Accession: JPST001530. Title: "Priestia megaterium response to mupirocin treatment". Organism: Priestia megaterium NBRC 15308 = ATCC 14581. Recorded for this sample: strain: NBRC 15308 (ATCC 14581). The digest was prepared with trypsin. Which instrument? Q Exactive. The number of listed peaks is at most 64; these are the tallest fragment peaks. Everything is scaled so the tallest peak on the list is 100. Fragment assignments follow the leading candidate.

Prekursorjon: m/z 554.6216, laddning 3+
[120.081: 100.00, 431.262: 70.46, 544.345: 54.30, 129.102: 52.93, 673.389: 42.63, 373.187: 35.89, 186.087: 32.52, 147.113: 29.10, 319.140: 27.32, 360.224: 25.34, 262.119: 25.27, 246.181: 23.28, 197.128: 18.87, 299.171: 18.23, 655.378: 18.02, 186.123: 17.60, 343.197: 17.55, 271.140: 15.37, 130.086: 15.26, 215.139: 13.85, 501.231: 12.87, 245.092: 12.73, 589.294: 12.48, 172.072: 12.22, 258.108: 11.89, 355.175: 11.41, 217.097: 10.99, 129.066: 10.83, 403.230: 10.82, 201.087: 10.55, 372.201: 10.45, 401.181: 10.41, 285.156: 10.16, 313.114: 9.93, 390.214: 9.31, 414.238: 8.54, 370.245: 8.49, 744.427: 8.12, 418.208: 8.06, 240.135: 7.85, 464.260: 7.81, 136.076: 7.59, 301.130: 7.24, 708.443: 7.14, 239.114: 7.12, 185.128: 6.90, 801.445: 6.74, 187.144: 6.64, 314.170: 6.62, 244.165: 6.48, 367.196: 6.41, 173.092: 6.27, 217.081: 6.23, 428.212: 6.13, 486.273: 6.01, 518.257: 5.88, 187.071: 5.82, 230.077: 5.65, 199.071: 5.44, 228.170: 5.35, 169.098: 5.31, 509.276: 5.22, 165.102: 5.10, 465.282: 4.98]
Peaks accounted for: 147.113 y1, 246.181 y2, 360.224 y3, 431.262 y4, 544.345 y5, 673.389 y6, 744.427 y7, 801.445 y8, 262.119 b2, 319.140 b3, 418.208 b4, 129.102 y1-H2O, 130.086 y1-NH3, 228.170 y2-H2O, 343.197 y3-NH3, 414.238 y4-NH3, 655.378 y6-H2O, 245.092 b2-NH3, 301.130 b3-H2O, 401.181 b4-NH3, 390.214 a4, 129.066 int GA, 172.072 int NG, 173.092 int AE-CO, 185.128 int IA, 186.087 int AN, 187.144 int LT-CO, 197.128 int LT-H2O, 199.071 int TD-H2O, 201.087 int AE, 215.139 int LT, 217.081 int TD, 230.077 int DN, 258.108 int GAE, 271.140 int NGV, 285.156 int ANV, 299.171 int IAN, 314.170 int AEI, 428.212 int EIAN, 120.081 Imm-F
Ranked matches: {"FNGVLTDNGAEIANVK": "99%"}
Modifications: none | Monoisotopic mass: 1660.8420 Da | Share of listed intensity explained: 77% | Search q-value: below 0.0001 | Source protein: Small ribosomal subunit protein bS6 (rpsF, A0A0B6AD86) | Species: Priestia megaterium | Stretches of unproven order: F1-N2, L5-N8